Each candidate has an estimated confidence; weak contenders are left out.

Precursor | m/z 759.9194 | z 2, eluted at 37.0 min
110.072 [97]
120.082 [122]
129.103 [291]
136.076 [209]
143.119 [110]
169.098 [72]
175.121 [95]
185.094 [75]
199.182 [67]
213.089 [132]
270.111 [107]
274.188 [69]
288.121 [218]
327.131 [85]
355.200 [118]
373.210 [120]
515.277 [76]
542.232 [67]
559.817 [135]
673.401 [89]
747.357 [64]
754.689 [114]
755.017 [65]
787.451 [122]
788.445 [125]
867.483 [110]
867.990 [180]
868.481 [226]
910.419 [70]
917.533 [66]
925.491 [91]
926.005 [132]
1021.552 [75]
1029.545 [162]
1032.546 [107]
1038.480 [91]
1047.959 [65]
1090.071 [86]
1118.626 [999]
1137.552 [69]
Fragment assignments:
- 175.121: y1 +R
- 1118.626: y10
- 559.817: y10^2
- 288.121: b3 +ETG
- 213.089: b2-18
- 270.111: b3-18
- 136.076: Y immonium
First choice: ETGIPAYEIVSLAR
P(correct): 0.90
Calculated mass: 1517.8090 Da
Explained intensity: 35%
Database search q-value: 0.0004
Precursor neutral mass: 1517.824 Da
Residues whose order the peaks leave open: E1-G3, P5-A13

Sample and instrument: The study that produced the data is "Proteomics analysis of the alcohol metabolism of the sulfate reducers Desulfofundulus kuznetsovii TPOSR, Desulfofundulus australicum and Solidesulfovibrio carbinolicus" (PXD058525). Experimental condition: material: cells; genotype: wild type; treatment: electron donor: methanol; dose: 20 mM; medium: sulfate basal medium with cobalt and vitamin B12; time: mid-exponential phase. Digestion protease: trypsin. Fragment spectra were generated by HCD and measured on Orbitrap Exploris 480.